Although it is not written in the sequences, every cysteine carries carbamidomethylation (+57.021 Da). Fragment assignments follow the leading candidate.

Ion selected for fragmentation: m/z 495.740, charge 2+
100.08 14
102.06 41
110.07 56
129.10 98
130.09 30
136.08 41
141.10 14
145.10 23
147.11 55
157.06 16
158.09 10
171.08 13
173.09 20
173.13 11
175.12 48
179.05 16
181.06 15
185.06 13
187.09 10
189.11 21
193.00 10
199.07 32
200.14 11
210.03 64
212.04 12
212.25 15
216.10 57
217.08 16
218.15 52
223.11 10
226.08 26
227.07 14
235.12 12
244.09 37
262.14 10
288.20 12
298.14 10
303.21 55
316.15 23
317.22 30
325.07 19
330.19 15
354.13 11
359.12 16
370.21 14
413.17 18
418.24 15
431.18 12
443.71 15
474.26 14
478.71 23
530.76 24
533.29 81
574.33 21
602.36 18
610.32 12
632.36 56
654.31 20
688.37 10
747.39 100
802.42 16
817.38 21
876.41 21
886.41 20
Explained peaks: y1 at 147.11, y2 at 218.15, y3 at 317.22, y5 at 533.29, y6 at 632.36, y7 at 747.39, b2 at 244.09, b3 at 359.12, y1-H2O at 129.10, y1-NH3 at 130.09, y2-H2O at 200.14, b2-H2O at 226.08, b2-NH3 at 227.07, a2 at 216.10, int VSE-H2O at 298.14, int VSE at 316.15, int EDVS at 431.18, imm(E) at 102.06
Possible sequences:
1) NEDVSEVAK, 99%
Modified residues: none
Molecular formula: C40H67N11O18
Bond coverage: 6 of 8
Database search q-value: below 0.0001
Source protein: Sodium-dependent serotonin transporter (Slc6a4, Q60857)
Taxon: Mus musculus
Observed mass: 989.465 Da

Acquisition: The sample material stems from Mus musculus. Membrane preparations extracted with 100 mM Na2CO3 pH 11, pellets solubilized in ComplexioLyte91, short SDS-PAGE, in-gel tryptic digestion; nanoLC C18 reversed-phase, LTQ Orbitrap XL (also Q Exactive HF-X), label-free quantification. Experimental condition: genotype: wild type; material: forebrain; extract: integral membrane fraction (carbonate-extracted); time: adult. Protein cleavage by trypsin.